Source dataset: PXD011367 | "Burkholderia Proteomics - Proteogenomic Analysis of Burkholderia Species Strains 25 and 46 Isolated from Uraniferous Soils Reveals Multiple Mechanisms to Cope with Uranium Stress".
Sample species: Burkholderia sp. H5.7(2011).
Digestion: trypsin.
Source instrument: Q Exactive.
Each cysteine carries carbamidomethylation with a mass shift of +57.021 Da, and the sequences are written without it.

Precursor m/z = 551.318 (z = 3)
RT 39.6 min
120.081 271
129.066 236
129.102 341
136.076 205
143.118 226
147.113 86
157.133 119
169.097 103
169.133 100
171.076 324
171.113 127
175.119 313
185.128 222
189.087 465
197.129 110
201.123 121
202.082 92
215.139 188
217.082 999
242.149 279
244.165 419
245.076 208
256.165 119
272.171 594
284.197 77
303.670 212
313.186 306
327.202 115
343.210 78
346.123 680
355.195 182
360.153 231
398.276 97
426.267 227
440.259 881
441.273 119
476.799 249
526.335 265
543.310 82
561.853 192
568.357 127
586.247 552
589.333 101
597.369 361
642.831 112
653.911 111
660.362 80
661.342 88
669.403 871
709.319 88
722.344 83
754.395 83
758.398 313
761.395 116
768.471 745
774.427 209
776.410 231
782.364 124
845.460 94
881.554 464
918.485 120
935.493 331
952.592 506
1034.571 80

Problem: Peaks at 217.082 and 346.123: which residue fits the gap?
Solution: The separation is 129.041, consistent with glutamate (E) at residue mass 129.043.

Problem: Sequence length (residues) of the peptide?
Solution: 16 residues long.

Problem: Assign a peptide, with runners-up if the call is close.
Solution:
- TDEIAAVALVTKPPAR, very high, 99%

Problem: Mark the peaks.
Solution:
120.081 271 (n/a)
129.066 236 (n/a)
129.102 341 (n/a)
136.076 205 (n/a)
143.118 226 (int(AV-CO))
147.113 86 (n/a)
157.133 119 (int(IA-CO))
169.097 103 (int(PA))
169.133 100 (n/a)
171.076 324 (n/a)
171.113 127 (int(AV))
175.119 313 (y1)
185.128 222 (int(IA))
189.087 465 (a2)
197.129 110 (n/a)
201.123 121 (int(VT))
202.082 92 (n/a)
215.139 188 (n/a)
217.082 999 (b2)
242.149 279 (int(AAV))
244.165 419 (n/a)
245.076 208 (int(DE))
256.165 119 (int(IAA))
272.171 594 (n/a)
284.197 77 (int(VAL))
303.670 212 (n/a)
313.186 306 (int(AAVA))
327.202 115 (int(TKP))
343.210 78 (y3)
346.123 680 (b3)
355.195 182 (n/a)
360.153 231 (n/a)
398.276 97 (n/a)
426.267 227 (int(VTKP))
440.259 881 (y4)
441.273 119 (n/a)
476.799 249 (y9²⁺)
526.335 265 (y10²⁺)
543.310 82 (n/a)
561.853 192 (y11²⁺)
568.357 127 (y5)
586.247 552 (n/a)
589.333 101 (n/a)
597.369 361 (y12²⁺)
642.831 112 (n/a)
653.911 111 (y13²⁺)
660.362 80 (n/a)
661.342 88 (n/a)
669.403 871 (y6)
709.319 88 (n/a)
722.344 83 (n/a)
754.395 83 (n/a)
758.398 313 (n/a)
761.395 116 (n/a)
768.471 745 (y7)
774.427 209 (n/a)
776.410 231 (n/a)
782.364 124 (n/a)
845.460 94 (n/a)
881.554 464 (y8)
918.485 120 (n/a)
935.493 331 (n/a)
952.592 506 (y9)
1034.571 80 (n/a)

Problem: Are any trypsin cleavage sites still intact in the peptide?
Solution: Missed cleavages: none.

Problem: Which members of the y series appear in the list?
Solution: y1, y3, y4, y5, y6, y7, y8, y9, y10, y11, y12 and y13.

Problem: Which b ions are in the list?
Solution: b2 and b3.

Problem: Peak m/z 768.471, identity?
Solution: The signal at m/z 768.471 is annotated y7: the last 7 residues (VTKPPAR), charge 1+.